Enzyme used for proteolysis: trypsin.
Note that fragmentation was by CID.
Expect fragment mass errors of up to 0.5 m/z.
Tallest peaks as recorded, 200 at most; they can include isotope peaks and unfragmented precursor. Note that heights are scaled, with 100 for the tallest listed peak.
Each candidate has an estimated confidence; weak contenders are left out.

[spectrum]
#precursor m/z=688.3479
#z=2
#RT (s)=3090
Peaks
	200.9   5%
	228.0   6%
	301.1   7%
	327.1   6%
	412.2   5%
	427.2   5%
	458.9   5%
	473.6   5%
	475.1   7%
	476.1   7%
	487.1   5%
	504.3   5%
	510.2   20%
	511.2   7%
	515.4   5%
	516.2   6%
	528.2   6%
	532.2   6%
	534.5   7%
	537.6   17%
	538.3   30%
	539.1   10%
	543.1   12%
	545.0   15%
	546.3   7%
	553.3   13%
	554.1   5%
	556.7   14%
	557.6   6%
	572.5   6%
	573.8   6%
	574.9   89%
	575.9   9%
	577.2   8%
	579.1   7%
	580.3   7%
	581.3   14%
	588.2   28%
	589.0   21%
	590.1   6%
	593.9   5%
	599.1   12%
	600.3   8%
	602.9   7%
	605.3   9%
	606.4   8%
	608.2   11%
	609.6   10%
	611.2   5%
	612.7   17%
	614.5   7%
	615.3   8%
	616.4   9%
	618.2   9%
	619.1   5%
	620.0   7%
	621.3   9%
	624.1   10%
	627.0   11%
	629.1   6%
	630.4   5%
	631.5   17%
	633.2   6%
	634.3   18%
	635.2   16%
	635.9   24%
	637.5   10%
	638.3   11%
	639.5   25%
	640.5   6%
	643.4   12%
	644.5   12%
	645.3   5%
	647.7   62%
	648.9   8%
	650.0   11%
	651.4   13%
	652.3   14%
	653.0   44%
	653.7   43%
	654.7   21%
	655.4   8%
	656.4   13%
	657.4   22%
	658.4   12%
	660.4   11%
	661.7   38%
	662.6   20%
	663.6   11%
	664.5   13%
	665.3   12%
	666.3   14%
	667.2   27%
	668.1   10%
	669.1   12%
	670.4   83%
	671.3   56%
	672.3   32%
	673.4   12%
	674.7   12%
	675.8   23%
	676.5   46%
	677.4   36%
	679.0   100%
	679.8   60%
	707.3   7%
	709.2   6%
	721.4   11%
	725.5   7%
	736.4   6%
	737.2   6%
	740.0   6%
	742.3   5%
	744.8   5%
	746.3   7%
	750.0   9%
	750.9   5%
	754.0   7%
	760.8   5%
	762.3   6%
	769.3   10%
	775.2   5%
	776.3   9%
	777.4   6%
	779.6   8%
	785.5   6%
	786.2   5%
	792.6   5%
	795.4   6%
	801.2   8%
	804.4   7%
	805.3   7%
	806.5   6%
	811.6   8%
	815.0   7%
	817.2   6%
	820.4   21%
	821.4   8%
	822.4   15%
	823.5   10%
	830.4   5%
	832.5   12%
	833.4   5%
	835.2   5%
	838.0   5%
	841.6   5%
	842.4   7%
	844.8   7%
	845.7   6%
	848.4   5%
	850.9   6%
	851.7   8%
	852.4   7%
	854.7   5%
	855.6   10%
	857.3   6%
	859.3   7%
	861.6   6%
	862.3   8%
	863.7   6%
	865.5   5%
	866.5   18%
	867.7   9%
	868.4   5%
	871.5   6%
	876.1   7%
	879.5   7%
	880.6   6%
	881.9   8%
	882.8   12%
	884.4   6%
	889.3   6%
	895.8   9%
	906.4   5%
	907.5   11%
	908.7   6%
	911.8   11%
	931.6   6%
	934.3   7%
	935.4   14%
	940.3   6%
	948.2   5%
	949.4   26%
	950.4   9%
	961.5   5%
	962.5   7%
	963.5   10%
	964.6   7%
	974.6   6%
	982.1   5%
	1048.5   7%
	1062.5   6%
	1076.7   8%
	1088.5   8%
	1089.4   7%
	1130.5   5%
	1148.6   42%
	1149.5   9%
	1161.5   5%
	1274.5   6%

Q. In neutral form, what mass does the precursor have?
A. Mass (neutral) 1374.681 Da, computed as (m/z − 1.00728) × 2.

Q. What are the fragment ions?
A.
679.0,precursor-H2O 2+
653.0,y10 2+
538.3,b5-H2O
949.4,y7
657.4,y5
820.4,y6
510.2,y4
866.5,b7
658.4,y5 isotope
539.1,b5-H2O isotope
963.5,b8
950.4,y7 isotope
821.4,y6 isotope
511.2,y4 isotope
964.6,b8 isotope
1062.5,y8
427.2,b4

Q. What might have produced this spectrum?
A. AELLEYFPEHK (firm)

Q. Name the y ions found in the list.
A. y4, y5, y6, y7, y8 and y10.